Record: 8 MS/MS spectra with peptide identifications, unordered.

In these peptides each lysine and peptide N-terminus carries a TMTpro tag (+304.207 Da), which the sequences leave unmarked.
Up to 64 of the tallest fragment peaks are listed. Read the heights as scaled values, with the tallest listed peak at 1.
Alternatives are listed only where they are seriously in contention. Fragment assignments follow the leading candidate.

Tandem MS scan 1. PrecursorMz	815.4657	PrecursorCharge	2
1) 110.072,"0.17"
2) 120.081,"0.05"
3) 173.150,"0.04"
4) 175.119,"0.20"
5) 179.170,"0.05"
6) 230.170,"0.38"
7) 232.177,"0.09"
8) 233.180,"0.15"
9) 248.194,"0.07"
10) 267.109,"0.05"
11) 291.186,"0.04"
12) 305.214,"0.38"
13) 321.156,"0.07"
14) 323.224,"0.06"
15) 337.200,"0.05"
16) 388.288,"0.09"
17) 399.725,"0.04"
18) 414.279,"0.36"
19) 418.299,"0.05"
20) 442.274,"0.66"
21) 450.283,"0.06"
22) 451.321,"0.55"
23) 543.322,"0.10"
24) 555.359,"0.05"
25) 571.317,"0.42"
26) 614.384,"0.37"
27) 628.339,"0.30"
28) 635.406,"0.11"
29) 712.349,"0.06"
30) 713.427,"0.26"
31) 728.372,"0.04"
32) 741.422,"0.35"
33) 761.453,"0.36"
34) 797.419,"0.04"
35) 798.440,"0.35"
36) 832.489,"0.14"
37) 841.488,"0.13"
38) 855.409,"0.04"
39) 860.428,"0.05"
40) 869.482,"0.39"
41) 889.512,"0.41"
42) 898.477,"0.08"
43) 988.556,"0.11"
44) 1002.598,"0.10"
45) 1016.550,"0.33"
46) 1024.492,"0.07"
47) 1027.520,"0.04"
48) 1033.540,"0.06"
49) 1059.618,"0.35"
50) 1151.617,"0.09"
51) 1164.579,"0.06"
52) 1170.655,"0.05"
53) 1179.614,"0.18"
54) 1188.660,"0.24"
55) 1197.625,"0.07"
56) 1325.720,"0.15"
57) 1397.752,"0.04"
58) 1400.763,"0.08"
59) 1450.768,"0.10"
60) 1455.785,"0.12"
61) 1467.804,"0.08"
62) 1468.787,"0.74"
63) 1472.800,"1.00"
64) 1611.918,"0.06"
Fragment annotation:
y1+ +K 451.321
y2+ +Y 614.384
y3+ +F 761.453
y4+ +A 832.489
y5+ +G 889.512
y6+ +L 1002.598
y7+ +G 1059.618
y8+ +E 1188.660
b1+ +H 442.274
b2+ +E 571.317
b3+ +G 628.339
b4+ +L 741.422
b5+ +G 798.440
b5++ 399.725
b6+ +A 869.482
b7+ +F 1016.550
b8+ +Y 1179.614
y8-H2O+ 1170.655
a1+ 414.279
a2+ 543.322
a4+ 713.427
a6+ 841.488
a7+ 988.556
a8+ 1151.617
immonium H 110.072
immonium F 120.081
intact tag 305.214
Ranked matches: {"HEGLGAFYK": "99%"}

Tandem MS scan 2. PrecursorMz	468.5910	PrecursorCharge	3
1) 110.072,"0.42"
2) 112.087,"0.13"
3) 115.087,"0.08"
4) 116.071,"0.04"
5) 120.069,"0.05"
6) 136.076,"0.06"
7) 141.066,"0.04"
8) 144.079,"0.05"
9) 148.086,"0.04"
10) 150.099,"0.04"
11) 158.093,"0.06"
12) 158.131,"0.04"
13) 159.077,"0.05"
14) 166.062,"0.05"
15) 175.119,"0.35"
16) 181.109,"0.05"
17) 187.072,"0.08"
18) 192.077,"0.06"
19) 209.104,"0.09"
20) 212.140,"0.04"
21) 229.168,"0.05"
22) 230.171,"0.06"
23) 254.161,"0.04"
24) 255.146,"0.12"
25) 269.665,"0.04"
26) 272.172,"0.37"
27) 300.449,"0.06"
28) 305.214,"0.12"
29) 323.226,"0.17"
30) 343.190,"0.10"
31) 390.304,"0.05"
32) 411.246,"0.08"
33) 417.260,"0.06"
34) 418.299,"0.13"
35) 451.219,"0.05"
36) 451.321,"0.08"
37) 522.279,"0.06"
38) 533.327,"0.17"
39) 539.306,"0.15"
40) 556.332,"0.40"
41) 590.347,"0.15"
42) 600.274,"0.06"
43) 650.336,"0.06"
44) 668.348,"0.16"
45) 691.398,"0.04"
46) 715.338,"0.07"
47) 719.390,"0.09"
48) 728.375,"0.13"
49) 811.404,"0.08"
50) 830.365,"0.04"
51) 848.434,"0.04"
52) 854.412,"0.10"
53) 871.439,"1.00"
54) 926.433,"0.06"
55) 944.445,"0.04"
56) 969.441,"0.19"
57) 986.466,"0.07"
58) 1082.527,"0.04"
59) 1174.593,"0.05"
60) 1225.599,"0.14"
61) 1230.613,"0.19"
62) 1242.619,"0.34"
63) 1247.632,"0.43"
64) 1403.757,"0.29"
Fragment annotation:
y1+ +R 175.119
y2+ +P 272.172
y4+ +QR 556.332
y5++ +E 343.190
y7+ +GE 871.439
y8+ +D 986.466
b1+ +L 418.299
b2+ +D 533.327
b3+ +G 590.347
b4+ +E 719.390
b5+ +E 848.434
y1-NH3+ 158.093
y2-H2O+ 254.161
y2-NH3+ 255.146
y3-NH3+ 411.246
y4-NH3+ 539.306
y5-NH3+ 668.348
y7-NH3+ 854.412
y8-NH3+ 969.441
a1+ 390.304
a4+ 691.398
prec+ 1403.757
GE-CO internal 159.077
GE internal 187.072
immonium R-NH3 112.087
intact tag 305.214
Ranked matches: {"LDGEEQRPR": "99%"}

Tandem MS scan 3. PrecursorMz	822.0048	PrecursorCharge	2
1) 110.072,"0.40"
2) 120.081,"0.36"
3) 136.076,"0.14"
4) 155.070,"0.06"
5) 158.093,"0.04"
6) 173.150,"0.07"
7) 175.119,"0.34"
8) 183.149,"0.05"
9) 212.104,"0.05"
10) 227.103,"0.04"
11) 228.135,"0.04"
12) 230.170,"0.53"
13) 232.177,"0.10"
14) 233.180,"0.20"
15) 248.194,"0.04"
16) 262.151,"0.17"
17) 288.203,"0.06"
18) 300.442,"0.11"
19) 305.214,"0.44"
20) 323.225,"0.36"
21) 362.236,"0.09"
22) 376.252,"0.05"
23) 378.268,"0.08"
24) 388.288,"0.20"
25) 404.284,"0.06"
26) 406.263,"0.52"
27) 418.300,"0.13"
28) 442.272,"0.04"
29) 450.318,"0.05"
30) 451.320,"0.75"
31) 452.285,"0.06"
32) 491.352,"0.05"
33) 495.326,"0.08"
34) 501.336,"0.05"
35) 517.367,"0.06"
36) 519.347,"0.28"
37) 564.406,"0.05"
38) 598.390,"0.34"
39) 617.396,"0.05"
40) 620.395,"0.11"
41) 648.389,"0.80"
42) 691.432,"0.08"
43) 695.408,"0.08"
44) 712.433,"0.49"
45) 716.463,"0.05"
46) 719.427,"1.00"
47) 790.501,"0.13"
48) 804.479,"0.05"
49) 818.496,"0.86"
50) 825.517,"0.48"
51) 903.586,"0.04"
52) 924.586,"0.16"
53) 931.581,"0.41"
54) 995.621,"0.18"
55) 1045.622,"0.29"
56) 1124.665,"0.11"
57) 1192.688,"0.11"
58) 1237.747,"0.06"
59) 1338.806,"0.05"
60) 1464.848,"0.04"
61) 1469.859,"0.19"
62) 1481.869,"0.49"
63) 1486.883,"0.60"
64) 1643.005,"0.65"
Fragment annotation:
y1+ +K 451.320
y2+ +F 598.390
y3+ +N 712.433
y4+ +L 825.517
y5+ +V 924.586
y6+ +A 995.621
y7+ +E 1124.665
y8+ +L 1237.747
b1+ +T 406.263
b2+ +L 519.347
b3+ +E 648.389
b4+ +A 719.427
b5+ +V 818.496
b6+ +L 931.581
b7+ +N 1045.622
b8+ +F 1192.688
y3-NH3+ 695.408
b2-H2O+ 501.336
a1+ 378.268
a2+ 491.352
a3+ 620.395
a4+ 691.432
a5+ 790.501
a6+ 903.586
prec+ 1643.005
LN internal 228.135
immonium F 120.081
intact tag 305.214
Ranked matches: {"TLEAVLNFK": "99%"}

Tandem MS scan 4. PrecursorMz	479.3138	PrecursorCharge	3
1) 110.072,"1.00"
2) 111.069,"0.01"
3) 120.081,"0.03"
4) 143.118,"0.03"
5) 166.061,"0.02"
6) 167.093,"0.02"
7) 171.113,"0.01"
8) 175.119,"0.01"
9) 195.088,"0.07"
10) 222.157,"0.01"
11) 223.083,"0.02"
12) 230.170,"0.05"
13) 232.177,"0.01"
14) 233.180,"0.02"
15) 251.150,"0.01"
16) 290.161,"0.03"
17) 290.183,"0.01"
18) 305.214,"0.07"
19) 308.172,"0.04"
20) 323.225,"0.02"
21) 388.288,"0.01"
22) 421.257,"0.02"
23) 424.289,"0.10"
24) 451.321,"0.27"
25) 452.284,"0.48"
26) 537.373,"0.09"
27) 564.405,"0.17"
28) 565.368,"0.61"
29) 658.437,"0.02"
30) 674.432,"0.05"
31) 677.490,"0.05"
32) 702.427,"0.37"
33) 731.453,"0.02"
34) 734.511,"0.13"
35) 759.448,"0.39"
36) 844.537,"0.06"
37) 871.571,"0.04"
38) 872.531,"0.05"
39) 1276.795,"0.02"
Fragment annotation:
y1+ +K 451.321
y2+ +I 564.405
y3+ +L 677.490
y4+ +G 734.511
y5+ +H 871.571
b1+ +F 452.284
b2+ +I 565.368
b3+ +H 702.427
b4+ +G 759.448
b5+ +L 872.531
a1+ 424.289
a2+ 537.373
a3+ 674.432
a4+ 731.453
a5+ 844.537
GL-CO internal 143.118
HG-CO internal 167.093
GL internal 171.113
HG internal 195.088
IH internal 251.150
IHG internal 308.172
IHGL internal 421.257
immonium H 110.072
immonium F 120.081
intact tag 305.214
Ranked matches: {"FIHGLIK": "99%"}

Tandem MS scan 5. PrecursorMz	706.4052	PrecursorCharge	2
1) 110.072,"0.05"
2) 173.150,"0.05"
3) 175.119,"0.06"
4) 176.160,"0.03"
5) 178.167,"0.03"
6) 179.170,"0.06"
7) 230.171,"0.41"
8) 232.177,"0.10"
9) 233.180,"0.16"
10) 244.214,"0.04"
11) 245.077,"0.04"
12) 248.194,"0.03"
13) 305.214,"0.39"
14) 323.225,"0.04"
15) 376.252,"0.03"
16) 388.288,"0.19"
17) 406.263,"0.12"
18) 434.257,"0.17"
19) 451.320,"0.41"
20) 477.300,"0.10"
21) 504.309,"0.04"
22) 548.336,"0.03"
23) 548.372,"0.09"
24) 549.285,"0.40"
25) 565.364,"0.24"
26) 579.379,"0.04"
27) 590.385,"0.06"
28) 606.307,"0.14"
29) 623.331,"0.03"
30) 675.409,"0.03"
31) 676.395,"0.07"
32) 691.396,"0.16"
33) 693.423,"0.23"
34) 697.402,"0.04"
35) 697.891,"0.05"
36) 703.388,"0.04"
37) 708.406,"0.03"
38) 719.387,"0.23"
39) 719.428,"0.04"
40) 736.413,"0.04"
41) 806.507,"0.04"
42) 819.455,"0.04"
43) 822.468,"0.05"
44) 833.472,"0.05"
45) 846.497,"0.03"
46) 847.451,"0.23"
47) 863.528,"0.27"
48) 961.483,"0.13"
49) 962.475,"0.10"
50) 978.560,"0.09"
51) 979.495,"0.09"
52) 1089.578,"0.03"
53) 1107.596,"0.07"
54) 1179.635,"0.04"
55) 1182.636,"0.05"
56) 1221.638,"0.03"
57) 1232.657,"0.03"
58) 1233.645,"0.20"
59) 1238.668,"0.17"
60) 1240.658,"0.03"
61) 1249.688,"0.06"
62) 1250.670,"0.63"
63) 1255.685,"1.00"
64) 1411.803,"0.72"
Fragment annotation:
y1+ +K 451.320
y2+ +N 565.364
y3+ +Q 693.423
y4+ +L 806.507
y5+ +G 863.528
y6+ +D 978.560
b1+ +E 434.257
b2+ +D 549.285
b3+ +G 606.307
b4+ +L 719.387
b5+ +Q 847.451
y2-NH3+ 548.336
y3-H2O+ 675.409
y3-NH3+ 676.395
y5-NH3+ 846.497
a1+ 406.263
a4+ 691.396
a5+ 819.455
prec-H2O++ 697.402
prec-NH3++ 697.891
prec+ 1411.803
intact tag 305.214
Ranked matches: {"EDGLQNK": "99%"}

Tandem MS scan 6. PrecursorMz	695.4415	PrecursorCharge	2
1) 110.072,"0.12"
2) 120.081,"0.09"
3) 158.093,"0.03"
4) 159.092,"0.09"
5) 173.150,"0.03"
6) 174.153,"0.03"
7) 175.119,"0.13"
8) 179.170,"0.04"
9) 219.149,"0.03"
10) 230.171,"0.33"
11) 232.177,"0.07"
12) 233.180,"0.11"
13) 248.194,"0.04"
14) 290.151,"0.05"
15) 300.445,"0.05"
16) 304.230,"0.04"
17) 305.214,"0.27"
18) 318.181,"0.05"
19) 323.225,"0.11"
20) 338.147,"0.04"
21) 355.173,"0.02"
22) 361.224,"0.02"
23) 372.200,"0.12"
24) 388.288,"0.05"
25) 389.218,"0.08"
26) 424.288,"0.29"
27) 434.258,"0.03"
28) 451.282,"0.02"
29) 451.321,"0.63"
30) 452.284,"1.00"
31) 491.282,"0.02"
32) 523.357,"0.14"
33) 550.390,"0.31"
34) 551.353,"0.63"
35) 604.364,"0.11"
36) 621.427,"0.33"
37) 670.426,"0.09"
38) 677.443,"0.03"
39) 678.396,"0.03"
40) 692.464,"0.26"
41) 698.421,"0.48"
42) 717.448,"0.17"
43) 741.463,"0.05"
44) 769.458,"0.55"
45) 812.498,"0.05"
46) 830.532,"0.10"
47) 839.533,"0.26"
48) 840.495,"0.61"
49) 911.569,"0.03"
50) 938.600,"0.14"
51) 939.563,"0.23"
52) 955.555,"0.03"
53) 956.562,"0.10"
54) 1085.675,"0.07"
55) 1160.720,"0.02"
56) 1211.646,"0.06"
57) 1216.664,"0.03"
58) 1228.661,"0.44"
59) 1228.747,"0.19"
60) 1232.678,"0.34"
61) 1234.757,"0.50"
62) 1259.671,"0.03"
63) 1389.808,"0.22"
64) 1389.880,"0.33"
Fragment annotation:
y1+ +K 451.321
y2+ +V 550.390
y3+ +A 621.427
y4+ +A 692.464
y5+ +F 839.533
y6+ +V 938.600
b1+ +F 452.284
b2+ +V 551.353
b3+ +F 698.421
b4+ +A 769.458
b5+ +A 840.495
b6+ +V 939.563
a1+ 424.288
a2+ 523.357
a3+ 670.426
a4+ 741.463
a5+ 812.498
a6+ 911.569
prec+ 1389.880
FAA internal 290.151
VFA internal 318.181
VFAA internal 389.218
immonium F 120.081
intact tag 305.214
Ranked matches: {"FVFAAVK": "99%"}

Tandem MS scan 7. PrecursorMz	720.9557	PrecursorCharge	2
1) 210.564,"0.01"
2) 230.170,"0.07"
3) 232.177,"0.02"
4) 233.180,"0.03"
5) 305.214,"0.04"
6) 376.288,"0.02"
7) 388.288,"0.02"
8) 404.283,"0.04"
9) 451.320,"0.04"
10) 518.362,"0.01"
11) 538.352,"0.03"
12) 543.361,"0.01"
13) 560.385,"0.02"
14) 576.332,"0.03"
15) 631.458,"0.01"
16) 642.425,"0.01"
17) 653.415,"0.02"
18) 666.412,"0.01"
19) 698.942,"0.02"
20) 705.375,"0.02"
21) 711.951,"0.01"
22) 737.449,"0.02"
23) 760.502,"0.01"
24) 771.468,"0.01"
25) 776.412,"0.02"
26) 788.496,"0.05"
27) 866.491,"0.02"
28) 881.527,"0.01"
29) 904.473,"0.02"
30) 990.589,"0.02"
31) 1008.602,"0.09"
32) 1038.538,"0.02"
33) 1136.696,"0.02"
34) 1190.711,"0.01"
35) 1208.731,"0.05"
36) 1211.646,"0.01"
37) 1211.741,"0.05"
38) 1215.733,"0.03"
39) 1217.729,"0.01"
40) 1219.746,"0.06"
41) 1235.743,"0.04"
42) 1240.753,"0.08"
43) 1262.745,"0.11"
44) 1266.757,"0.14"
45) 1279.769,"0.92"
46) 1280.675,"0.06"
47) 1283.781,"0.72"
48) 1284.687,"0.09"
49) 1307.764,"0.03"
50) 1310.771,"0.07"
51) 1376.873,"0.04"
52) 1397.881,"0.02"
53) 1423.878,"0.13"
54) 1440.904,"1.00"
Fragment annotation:
y1+ +K 451.320
y3+ +TT 653.415
y5+ +VE 881.527
b1+ +V 404.283
b2+ +R 560.385
b4+ +VE 788.496
b6+ +TT 990.589
b2-NH3+ 543.361
b3-NH3+ 642.425
b4-NH3+ 771.468
a1+ 376.288
a3+ 631.458
a4+ 760.502
prec-H2O++ 711.951
prec+ 1440.904
intact tag 305.214
Ranked matches: {"VRVETTK": "90%"}

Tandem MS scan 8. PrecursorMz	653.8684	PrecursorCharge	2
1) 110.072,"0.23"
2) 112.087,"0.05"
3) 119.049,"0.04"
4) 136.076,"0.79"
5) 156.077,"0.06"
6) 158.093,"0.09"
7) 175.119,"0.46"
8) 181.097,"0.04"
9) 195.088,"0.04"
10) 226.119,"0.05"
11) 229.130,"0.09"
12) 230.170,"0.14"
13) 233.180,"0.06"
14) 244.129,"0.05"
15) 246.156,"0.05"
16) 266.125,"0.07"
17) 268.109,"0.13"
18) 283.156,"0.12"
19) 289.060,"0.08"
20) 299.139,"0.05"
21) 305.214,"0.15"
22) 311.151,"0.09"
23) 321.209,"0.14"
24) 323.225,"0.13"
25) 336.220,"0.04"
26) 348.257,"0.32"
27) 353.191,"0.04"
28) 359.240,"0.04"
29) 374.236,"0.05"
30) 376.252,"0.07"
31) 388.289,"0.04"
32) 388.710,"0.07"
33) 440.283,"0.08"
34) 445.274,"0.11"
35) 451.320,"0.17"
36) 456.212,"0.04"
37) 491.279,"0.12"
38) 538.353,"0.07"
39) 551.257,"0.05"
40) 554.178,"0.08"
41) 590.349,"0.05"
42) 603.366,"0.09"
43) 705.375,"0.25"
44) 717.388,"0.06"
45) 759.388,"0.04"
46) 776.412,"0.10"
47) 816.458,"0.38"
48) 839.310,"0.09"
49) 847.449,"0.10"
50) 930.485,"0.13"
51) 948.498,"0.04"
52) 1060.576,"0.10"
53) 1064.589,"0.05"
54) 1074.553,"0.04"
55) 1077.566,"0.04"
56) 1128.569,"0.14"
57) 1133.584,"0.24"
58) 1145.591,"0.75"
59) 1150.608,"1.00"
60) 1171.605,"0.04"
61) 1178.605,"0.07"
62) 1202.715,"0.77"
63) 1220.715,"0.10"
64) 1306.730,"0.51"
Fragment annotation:
y1+ +R 175.119
y2+ +A 246.156
y3+ +L 359.240
y7+ 717.388
y8+ +V 816.458
b1+ +A 376.252
b2+ +D 491.279
b3+ +V 590.349
b4+ +D 705.375
b5+ +A 776.412
b6+ +A 847.449
b7+ +T 948.498
y1-NH3+ 158.093
y2-NH3+ 229.130
b7-H2O+ 930.485
a1+ 348.257
prec+ 1306.730
AAT-H2O internal 226.119
AAT internal 244.129
immonium R-NH3 112.087
intact tag 305.214
Ranked matches: {"ADVDAATLAR": "99%"}

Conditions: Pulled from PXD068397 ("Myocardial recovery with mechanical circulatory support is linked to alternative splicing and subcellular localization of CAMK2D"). Source organism: Homo sapiens. The proteins were cleaved with trypsin. MS instrument: Q Exactive HF-X. These are deconvoluted peaks, so an ion of higher charge, the precursor included, can appear at its 1+ m/z.